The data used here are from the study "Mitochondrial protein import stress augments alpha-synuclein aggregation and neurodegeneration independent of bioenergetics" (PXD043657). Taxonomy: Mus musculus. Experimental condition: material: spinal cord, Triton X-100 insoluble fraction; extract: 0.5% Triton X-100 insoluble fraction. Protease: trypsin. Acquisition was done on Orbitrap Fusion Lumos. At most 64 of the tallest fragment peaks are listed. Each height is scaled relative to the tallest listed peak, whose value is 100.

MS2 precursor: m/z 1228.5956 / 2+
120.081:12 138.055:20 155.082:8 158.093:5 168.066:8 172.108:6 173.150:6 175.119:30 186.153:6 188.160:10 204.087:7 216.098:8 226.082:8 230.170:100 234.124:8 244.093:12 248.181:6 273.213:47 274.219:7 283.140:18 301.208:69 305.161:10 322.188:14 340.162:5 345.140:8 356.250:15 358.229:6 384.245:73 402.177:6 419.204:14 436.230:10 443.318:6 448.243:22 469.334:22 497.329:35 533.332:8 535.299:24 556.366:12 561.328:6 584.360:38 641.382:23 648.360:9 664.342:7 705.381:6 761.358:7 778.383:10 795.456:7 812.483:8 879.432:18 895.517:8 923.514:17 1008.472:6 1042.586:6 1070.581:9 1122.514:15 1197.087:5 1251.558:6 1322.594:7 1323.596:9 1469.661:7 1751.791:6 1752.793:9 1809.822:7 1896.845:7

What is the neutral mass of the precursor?
Mass (neutral) 2455.177 Da, computed as (m/z − 1.00728) × 2.

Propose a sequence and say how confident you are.
(tmt)-AM(ox)LSGPGQFAENETNEVNFR
Reliability: 99%

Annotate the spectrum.
120.081 -> F immonium; 158.093 -> y1-17; 175.119 -> y1; 230.170 -> intact tag; 273.213 -> a1; 283.140 -> int PGQ; 301.208 -> b1; 305.161 -> y2-17; 322.188 -> y2; 340.162 -> int GPGQ; 345.140 -> int NET; 384.245 -> b2-64; 419.204 -> y3-17; 436.230 -> y3; 448.243 -> b2; 497.329 -> b3-64; 533.332 -> a3; 535.299 -> y4; 561.328 -> b3; 584.360 -> b4-64; 641.382 -> b5-64; 648.360 -> b4; 664.342 -> y5; 705.381 -> b5; 761.358 -> y6-17; 778.383 -> y6; 795.456 -> b7-64; 879.432 -> y7; 923.514 -> b8-64; 1008.472 -> y8; 1070.581 -> b9-64; 1122.514 -> y9; 1251.558 -> y10; 1322.594 -> y11; 1323.596 -> y11 iso1; 1469.661 -> y12; 1751.791 -> y15; 1752.793 -> y15 iso1